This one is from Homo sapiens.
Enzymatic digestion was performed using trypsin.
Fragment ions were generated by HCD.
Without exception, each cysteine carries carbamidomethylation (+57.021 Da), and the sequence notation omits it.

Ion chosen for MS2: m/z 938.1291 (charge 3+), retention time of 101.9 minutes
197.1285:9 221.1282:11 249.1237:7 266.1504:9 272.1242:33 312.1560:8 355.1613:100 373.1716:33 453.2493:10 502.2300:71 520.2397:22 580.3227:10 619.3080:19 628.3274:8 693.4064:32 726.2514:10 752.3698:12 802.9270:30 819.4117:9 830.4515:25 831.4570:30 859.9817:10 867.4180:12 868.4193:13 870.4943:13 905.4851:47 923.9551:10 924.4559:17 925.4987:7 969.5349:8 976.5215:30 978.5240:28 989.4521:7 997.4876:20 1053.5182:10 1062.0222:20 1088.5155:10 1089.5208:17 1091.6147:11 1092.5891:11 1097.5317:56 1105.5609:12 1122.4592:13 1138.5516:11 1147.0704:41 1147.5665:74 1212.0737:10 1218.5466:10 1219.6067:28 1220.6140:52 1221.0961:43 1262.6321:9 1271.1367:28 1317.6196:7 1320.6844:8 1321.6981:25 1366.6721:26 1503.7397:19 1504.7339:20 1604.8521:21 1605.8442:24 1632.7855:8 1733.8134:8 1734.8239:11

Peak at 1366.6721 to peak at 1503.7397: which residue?
Taking the difference yields 137.0676, in agreement with histidine (H), residue mass 137.0589.

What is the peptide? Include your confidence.
(+43.01)-DITFVAEFLTEHFNEAPDLYNRK 0.99

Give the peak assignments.
355.1613 → b3-H2O
1147.5665 → y19++ 13C
502.2300 → b4-H2O
1097.5317 → y18++
1220.6140 → y20++
905.4851 → y7
1147.0704 → y19++
272.1242 → b2
373.1716 → b3
693.4064 → y5
976.5215 → y8
1271.1367 → y21++
1219.6067 → y10
1366.6721 → y11
520.2397 → b4
1062.0222 → y17++
997.4876 → y16++
1504.7339 → y12 13C
1503.7397 → y12
619.3080 → b5
924.4559 → y15++ 13C
752.3698 → y12++
1105.5609 → y9
867.4180 → y14++
1734.8239 → y14 13C
1138.5516 → y19-NH3++
221.1282 → int. TF-CO
580.3227 → y4
1212.0737 → y20-NH3++
923.9551 → y15++
453.2493 → y7++
1053.5182 → y17-NH3++
1262.6321 → y21-NH3++
1733.8134 → y14
1632.7855 → y13
249.1237 → int. TF

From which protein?
Anaphase-promoting complex subunit 4 (ANAPC4, Q9UJX5), residues 444 to 466.

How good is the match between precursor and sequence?
Referenced to the computed m/z of 938.1241, the error is +5.4 ppm.

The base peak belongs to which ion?
The peak at m/z 355.1613 is assigned to b3-H2O, which represents the first 3 residues (DIT), charge 1+ after loss of water.

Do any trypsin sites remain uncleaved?
1; cleavage was missed after R22.